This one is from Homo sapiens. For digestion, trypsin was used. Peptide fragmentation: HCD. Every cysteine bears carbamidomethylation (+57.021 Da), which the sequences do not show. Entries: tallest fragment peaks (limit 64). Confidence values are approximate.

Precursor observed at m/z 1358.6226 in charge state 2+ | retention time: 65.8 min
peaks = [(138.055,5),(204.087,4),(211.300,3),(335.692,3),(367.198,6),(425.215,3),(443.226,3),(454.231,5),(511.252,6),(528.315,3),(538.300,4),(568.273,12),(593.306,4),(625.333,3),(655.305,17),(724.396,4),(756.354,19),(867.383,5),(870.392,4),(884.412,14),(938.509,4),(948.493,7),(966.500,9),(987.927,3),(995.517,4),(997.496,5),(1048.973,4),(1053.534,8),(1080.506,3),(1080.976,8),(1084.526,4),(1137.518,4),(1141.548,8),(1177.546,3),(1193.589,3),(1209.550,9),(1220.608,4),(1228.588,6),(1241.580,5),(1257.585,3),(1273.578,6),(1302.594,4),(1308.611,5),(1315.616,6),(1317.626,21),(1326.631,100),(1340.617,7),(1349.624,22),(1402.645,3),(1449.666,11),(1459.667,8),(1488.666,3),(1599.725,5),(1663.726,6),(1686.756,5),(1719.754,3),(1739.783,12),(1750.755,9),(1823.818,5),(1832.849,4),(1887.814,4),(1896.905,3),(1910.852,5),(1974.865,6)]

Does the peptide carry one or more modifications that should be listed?
Yes, record oxidation on M14.

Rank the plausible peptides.
LGGAGSISVSHSGM[+15.9949]GSSSGSIQTSGGSGYK
Match confidence: 90%

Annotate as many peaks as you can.
367.198: y3, 425.215: b6-H2O, 443.226: b6, 454.231: y4, 511.252: y5, 538.300: b7-H2O, 568.273: y6, 625.333: b8-H2O, 655.305: y7, 724.396: b9-H2O, 756.354: y8, 867.383: y9-NH3, 884.412: y9, 938.509: a11, 948.493: b11-H2O, 966.500: b11, 987.927: y21(2+), 997.496: y10, 1048.973: y23-CH4SO(2+), 1053.534: b12, 1080.976: y23(2+), 1084.526: y11, 1137.518: y24(2+), 1141.548: y12, 1177.546: y26-CH4SO(2+), 1193.589: b14-CH4SO, 1209.550: y26(2+), 1228.588: y13, 1241.580: y28-CH4SO(2+), 1257.585: b14, 1273.578: y28(2+), 1315.616: y14, 1326.631: p-CH4SO(2+), 1349.624: p-H2O(2+), 1402.645: y15, 1459.667: y16, 1488.666: b17, 1599.725: y18-CH4SO, 1663.726: y18, 1686.756: y19-CH4SO, 1719.754: b20, 1750.755: y19, 1823.818: y20-CH4SO, 1832.849: b21, 1887.814: y20, 1896.905: b22-CH4SO, 1910.852: y21-CH4SO, 1974.865: y21

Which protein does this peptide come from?
Keratin, type II cytoskeletal 2 oral (KRT76, Q01546), residues 585 to 614.

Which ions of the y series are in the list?
y3, y4, y5, y6, y7, y8, y9, y10, y11, y12, y13, y14, y15, y16, y18, y19, y20, y21, y23, y24, y26 and y28.

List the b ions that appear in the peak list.
b6, b11, b12, b14, b17, b20 and b21.